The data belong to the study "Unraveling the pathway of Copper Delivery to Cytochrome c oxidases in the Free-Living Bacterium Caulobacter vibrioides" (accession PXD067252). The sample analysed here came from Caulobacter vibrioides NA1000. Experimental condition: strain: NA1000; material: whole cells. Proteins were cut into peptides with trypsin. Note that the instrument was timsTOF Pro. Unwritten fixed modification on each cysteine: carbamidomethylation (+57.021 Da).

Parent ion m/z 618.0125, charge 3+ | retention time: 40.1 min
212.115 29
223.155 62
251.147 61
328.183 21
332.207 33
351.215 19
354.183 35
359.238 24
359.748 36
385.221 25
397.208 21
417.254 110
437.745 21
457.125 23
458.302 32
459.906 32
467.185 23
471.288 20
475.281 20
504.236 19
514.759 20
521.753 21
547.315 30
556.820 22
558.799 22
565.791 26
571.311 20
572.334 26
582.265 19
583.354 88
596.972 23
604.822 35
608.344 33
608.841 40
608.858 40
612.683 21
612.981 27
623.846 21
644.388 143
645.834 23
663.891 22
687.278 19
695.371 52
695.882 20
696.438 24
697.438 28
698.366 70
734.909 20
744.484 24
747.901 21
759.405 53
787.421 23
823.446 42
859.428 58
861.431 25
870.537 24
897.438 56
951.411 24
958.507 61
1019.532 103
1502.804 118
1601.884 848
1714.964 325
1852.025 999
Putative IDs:
1. HIVLVRDPYDWVLAR, high
PTMs: none
Monoisotopic mass: 1851.0155 Da
Matched intensity: 69%
Bonds covered: 10 of 14
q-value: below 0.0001
Taxon: Caulobacter vibrioides
Residues the ladder does not order: R6-D7, P8-Y9, L13-R15
Assigned peaks: 359.24 y3, 458.30 y4, 644.39 y5, 759.41 y6, 1019.53 y8, 645.83 y10(2+), 695.37 y11(2+), 1502.80 y12, 1601.88 y13, 1714.96 y14, 251.15 b2, 417.25 b7(2+), 547.32 b9(2+), 604.82 b10(2+), 332.21 b3-H2O, 223.16 a2, 1852.03 parent